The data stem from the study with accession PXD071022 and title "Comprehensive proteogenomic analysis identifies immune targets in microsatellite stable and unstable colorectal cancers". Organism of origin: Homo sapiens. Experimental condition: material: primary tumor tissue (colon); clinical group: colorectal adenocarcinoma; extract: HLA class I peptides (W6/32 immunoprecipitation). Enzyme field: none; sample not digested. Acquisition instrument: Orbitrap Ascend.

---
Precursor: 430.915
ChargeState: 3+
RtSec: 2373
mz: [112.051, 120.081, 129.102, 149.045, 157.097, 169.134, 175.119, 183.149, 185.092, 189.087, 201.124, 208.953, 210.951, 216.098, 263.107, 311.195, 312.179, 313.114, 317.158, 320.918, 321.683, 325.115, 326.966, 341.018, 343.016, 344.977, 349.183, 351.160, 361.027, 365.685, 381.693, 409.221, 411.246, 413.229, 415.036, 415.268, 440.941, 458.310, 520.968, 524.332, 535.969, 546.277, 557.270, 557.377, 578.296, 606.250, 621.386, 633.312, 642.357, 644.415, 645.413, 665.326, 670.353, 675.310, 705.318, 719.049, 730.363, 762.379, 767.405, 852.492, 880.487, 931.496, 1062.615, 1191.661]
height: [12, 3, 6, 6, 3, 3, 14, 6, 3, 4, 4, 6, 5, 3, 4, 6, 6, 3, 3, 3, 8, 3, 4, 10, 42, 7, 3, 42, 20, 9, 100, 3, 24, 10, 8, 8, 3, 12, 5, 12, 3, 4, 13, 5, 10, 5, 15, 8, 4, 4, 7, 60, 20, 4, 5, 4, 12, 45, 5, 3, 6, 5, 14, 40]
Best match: VEGRDIPIVHR
Reliability: very strong, 99%
Alternatives: none found
Modifications: none
Molecular formula: C56H95N19O16
Matched intensity: 25%
Backbone bonds with an ion: 8 of 10
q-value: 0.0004
Observed mass: 1289.723 Da
Order not shown by the fragments: G3-D5
Identified fragments: y10 (1191.661) | y3 (411.246) | b6 (670.353) | y5 (621.386) | y9 (1062.615) | y1 (175.119) | b5 (557.270) | y4 (524.332) | y2 (312.179) | b8 (880.487) | y5²⁺ (311.195) | b7 (767.405) | a2 (201.124) | a6 (642.357) | a8 (852.492)